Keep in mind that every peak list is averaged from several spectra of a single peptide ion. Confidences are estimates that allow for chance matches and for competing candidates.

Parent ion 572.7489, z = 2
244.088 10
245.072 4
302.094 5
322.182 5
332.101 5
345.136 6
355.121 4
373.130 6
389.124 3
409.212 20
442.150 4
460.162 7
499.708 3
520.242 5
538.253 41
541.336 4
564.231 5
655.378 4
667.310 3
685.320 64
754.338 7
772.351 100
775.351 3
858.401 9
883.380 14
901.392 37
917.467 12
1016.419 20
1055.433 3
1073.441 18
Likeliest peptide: AGDESFESFR - almost certain
Backbone bonds with an ion: 8 of 9
Residues the ladder does not order: F9-R10
Peak assignments: 322.182: y2; 409.212: y3; 538.253: y4; 685.320: y5; 772.351: y6; 901.392: y7; 1016.419: y8; 1073.441: y9; 244.088: b3; 373.130: b4; 460.162: b5; 520.242: y4-H2O; 667.310: y5-H2O; 754.338: y6-H2O; 883.380: y7-H2O; 499.708: y8-H2O^2; 1055.433: y9-H2O; 355.121: b4-H2O; 442.150: b5-H2O; 345.136: a4; 564.231: prec-NH3^2; 245.072: internal DE; 302.094: internal GDE; 332.101: internal DES; 389.124: internal GDES

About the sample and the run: The specimen is from Zea mays. Note that fragmentation was by CID.